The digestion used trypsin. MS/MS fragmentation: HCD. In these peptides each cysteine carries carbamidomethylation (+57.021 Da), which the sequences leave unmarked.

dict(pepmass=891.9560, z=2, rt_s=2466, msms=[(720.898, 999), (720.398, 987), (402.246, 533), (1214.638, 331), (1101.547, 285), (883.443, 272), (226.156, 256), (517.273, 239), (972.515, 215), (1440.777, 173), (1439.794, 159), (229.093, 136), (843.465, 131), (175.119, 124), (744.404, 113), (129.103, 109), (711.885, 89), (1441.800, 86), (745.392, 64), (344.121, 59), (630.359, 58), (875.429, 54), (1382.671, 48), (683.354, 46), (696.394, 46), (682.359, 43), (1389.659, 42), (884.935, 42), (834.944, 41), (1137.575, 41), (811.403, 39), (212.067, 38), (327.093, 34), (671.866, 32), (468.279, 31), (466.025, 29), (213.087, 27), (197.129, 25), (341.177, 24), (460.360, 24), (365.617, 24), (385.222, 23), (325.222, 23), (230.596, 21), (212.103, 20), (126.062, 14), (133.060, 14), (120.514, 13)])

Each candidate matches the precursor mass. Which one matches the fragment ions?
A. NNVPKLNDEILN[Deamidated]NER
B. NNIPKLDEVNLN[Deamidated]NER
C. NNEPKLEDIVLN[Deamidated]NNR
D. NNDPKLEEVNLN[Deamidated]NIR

(D)
Matches (b and y ions) = 5 for A, 5 for B, 4 for C and 17 for D.

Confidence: almost certain
Interpreted peaks: 175.119 y1, 212.067 b2-17, 213.087 internal DP, 226.156 internal PK, 229.093 b2, 327.093 b3-17, 344.121 b3, 385.222 y3-17, 402.246 y3, 468.279 internal PKLE, 517.273 y4, 630.359 y5, 671.866 y11^2, 682.359 b6, 696.394 internal PKLEEV, 711.885 y12-17^2, 720.398 y12^2, 720.898 y12^2+i, 744.404 y6, 811.403 b7, 834.944 y14^2, 843.465 y7, 883.443 parent-17^2, 972.515 y8, 1101.547 y9, 1214.638 y10, 1439.794 y12